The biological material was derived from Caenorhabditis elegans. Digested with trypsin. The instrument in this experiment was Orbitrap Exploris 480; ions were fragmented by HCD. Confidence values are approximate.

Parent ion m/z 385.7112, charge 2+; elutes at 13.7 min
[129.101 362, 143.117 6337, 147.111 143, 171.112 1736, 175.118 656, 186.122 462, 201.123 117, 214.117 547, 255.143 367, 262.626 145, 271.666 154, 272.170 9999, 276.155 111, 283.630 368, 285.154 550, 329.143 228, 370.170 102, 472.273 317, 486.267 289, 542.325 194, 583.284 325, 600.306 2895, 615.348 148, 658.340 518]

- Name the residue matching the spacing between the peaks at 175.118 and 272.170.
  A gap of 97.052 fits proline (P), residue mass 97.053.

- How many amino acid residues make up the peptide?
  7 residues in total.

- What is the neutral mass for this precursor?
  It is 769.408 Da, since (m/z − 1.00728) × 2 gives that value.

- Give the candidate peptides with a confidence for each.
  AVNVDPR
Confidence: fairly high

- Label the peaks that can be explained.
  y2 = 272.170 | a2 = 143.117 | y5 = 600.306 | b2 = 171.112 | y1 = 175.118 | b3 = 285.154 | int VN = 214.117 | int VN-CO = 186.122 | y2-NH3 = 255.143 | y5-NH3 = 583.284 | y4 = 486.267 | int NVD = 329.143 | y3-NH3 = 370.170

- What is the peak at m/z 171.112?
  Ion b2 is the peak at m/z 171.112: the first 2 residues (AV), charge 1+.

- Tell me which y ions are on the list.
  y1, y2, y4 and y5.